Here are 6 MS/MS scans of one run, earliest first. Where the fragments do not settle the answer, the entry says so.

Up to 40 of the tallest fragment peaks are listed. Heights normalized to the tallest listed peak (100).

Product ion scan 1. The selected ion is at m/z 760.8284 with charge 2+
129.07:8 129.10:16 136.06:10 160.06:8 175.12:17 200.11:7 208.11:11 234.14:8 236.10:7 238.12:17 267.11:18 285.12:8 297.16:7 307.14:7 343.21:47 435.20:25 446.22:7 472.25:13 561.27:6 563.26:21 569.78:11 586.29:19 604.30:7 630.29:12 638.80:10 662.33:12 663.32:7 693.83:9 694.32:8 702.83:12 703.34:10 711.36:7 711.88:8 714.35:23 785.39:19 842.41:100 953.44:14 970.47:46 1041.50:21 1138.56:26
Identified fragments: 175.12 [y(1) +R] | 343.21 [y(3) +PA] | 472.25 [y(4) +E] | 586.29 [y(5) +N] | 714.35 [y(6) +Q] | 785.39 [y(7) +A] | 842.41 [y(8) +G] | 970.47 [y(9) +Q] | 1041.50 [y(10) +A] | 1138.56 [y(11) +P] | 569.78 [y(11) 2+] | 129.07 [b(2) +AG] | 953.44 [y(9)-NH3] | 561.27 [y(11)-NH3 2+] | 604.30 [y(12)-H3PO4 2+] | 285.12 [b(4)-H3PO4] | 297.16 [PAQ internal]
Peptide call: AGSS[Phospho]PAQGAQNEPAR
Estimated probability: 90%
Alternative assignments: AGS[Phospho]SPAQGAQNEPAR, probability 5%
These differ only in where the modification sits.
Mods: phosphorylation on S4
Chemical formula: C57H94N21O26P
Monoisotopic mass: 1519.6416 Da
Cleavages seen: 11 of 14
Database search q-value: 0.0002
Measured neutral mass: 1519.642 Da
Order taken from the database: A1-G2, S3-S4, P13-A14

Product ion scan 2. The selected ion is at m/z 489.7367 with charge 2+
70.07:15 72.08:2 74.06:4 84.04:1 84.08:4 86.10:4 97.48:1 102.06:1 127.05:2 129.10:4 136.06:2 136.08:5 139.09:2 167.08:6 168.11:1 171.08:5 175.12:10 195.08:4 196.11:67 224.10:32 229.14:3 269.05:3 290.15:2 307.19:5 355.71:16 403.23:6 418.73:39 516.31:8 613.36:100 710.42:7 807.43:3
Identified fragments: 175.12 [y(1) +R] | 290.15 [y(2) +D] | 403.23 [y(3) +L] | 516.31 [y(4) +L] | 613.36 [y(5) +P] | 307.19 [y(5) 2+] | 710.42 [y(6) +P] | 355.71 [y(6) 2+] | 269.05 [b(2) +TS[Phospho]] | 171.08 [b(2)-H3PO4] | 74.06 [a(1)] | 70.07 [imm(P)] | 86.10 [imm(L/I)]
Peptide call: TS[Phospho]PPLLDR
Estimated probability: 90%
Alternative assignments: T[Phospho]SPPLLDR, probability 10%
These differ only in where the modification sits.
Mods: phosphorylation on S2
Chemical formula: C39H68N11O16P
Monoisotopic mass: 977.4583 Da
Cleavages seen: 6 of 7
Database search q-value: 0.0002
Measured neutral mass: 977.459 Da
Order taken from the database: T1-S2

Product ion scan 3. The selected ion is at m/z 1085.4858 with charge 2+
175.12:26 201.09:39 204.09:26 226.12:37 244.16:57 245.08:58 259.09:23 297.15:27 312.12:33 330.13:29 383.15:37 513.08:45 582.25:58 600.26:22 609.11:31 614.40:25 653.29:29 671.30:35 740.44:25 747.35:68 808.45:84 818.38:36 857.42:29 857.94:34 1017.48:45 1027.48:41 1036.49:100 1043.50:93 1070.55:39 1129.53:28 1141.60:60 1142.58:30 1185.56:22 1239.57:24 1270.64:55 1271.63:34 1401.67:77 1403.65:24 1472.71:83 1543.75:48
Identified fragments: 244.16 [y(2) +PK] | 614.40 [y(5) +LTR] | 1239.57 [y(11)] | 201.09 [b(2) +EA] | 330.13 [b(3) +E] | 600.26 [b(6) +AQA] | 671.30 [b(7) +A] | 740.44 [y(7)-H3PO4] | 1070.55 [y(10)-H3PO4] | 1141.60 [y(11)-H3PO4] | 1270.64 [y(12)-H3PO4] | 1401.67 [y(13)-H3PO4] | 1472.71 [y(14)-H3PO4] | 1543.75 [y(15)-H3PO4] | 312.12 [b(3)-H2O] | 383.15 [b(4)-H2O] | 582.25 [b(6)-H2O] | 653.29 [b(7)-H2O] | 1036.49 [parent-H3PO4 2+]
Peptide call: EAEAQAAMEANSEGS[Phospho]LTRPK
Estimated probability: 85%
Mods: phosphorylation on S15
Chemical formula: C84H141N26O37PS
Monoisotopic mass: 2168.9409 Da
Cleavages seen: 7 of 19
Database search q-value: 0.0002
Measured neutral mass: 2168.957 Da
Order taken from the database: E1-A2, A4-A6, M8-E9, A10-S15, L16-R18, P19-K20

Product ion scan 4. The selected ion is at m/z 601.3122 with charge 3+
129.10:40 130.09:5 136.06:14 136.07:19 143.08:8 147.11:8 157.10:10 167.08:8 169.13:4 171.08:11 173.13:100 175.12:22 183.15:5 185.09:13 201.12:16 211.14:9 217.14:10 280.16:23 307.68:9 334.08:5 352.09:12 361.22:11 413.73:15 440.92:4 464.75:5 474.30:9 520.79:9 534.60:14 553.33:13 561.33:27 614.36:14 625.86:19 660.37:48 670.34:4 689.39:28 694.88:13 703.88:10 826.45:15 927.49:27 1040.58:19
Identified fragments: 175.12 [y(1) +R] | 361.22 [y(3) +SV] | 474.30 [y(4) +I] | 561.33 [y(5) +S] | 689.39 [y(6) +Q] | 826.45 [y(7) +H] | 413.73 [y(7) 2+] | 927.49 [y(8) +T] | 1040.58 [y(9) +L] | 520.79 [y(9) 2+] | 625.86 [y(11) 2+ +PL] | 534.60 [y(14) 3+ +PSS[Phospho]] | 201.12 [b(2) +SL] | 660.37 [y(12)-H3PO4 2+] | 703.88 [y(13)-H3PO4 2+] | 280.16 [b(3)-H2O] | 173.13 [a(2)] | 157.10 [PS-CO internal] | 167.08 [PS-H2O internal] | 183.15 [LP-CO internal] | 185.09 [PS internal] | 211.14 [LP internal] | 334.08 [PSS[Phospho]-H2O internal] | 352.09 [PSS[Phospho] internal]
Peptide call: SLPSS[Phospho]PLLTHQSISVR
Estimated probability: 95%
Mods: phosphorylation on S5
Chemical formula: C75H129N22O27P
Monoisotopic mass: 1800.9135 Da
Cleavages seen: 10 of 15
Measured neutral mass: 1800.915 Da
Order taken from the database: S1-L2, P3-S5, P6-L7, S14-V15

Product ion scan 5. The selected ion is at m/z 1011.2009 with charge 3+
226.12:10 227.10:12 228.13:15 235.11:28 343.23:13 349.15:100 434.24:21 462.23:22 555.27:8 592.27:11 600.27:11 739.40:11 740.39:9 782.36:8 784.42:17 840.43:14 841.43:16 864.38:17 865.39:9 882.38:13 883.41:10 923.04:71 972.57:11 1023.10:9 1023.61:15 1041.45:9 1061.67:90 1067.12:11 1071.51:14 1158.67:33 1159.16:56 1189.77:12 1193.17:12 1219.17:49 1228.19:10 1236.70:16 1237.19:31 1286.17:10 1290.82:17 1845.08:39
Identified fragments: 343.23 [y(3) +PVK] | 1061.67 [y(10)] | 1189.77 [y(11) +K] | 1290.82 [y(12) +T] | 1845.08 [y(17)] | 923.04 [y(17) 2+] | 972.57 [y(18) 2+ +V] | 1023.10 [y(19) 2+ +T] | 1158.67 [y(22) 2+ +PSS] | 235.11 [b(2) +YA] | 349.15 [b(3) +N] | 462.23 [b(4) +L] | 1193.17 [y(23)-H3PO4 2+] | 434.24 [a(4)] | 227.10 [PE internal] | 228.13 [NL internal] | 555.27 [PESQL internal]
Peptide call: YANLSS[Phospho]PSSTVPESQLTKPGVIRPVPVK
Estimated probability: 80%
Measured neutral mass: 3030.581 Da

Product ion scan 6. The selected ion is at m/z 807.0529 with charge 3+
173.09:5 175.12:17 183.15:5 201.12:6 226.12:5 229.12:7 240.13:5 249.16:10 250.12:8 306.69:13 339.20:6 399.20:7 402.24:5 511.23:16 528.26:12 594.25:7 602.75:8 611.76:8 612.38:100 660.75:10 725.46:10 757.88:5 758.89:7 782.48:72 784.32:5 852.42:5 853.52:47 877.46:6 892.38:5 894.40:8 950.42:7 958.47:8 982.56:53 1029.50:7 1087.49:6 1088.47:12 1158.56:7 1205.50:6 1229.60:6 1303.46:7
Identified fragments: 175.12 [y(1) +R] | 402.24 [y(3) +QV] | 612.38 [y(5) +PL] | 306.69 [y(5) 2+] | 725.46 [y(6) +L] | 782.48 [y(7) +G] | 853.52 [y(8) +A] | 982.56 [y(9) +E] | 528.26 [b(4)] | 511.23 [b(4)-NH3] | 660.75 [b(11)-H2O 2+] | 201.12 [VE-CO internal] | 229.12 [VE internal] | 339.20 [PLQ internal]
Peptide call: QGWRPSS[Phospho]QEDSVEAGLPLQVR
Estimated probability: 30%
Alternative assignments: QGWRPS[Phospho]SQEDSVEAGLPLQVR, probability 30%; QGWRPSSQEDS[Phospho]VEAGLPLQVR, probability 30%
These differ only in where the modification sits.
Measured neutral mass: 2418.137 Da

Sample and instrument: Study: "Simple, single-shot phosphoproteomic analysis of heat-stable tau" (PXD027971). Species listed for the study: Macaca mulatta and Rattus norvegicus. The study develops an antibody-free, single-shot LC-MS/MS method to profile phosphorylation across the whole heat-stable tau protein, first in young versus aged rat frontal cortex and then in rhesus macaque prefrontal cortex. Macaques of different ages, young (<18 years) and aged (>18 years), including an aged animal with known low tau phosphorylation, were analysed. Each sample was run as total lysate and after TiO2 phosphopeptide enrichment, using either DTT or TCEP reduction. Heat-stable (boiled, high salt, beta-mercaptoethanol) brain lysate; DTT or TCEP reduction, iodoacetamide alkylation, trypsin digestion, C18 desalting; total or TiO2-enriched phosphopeptides; nanoAcquity C18 140 min gradient, Q Exactive Plus, top-20 DDA HCD. The sample: material: dorsolateral prefrontal cortex; time: 25.3 years of age; age group: aged; extract: heat-stable fraction, TiO2 phosphopeptide enrichment. Enzymatic digestion was performed using trypsin.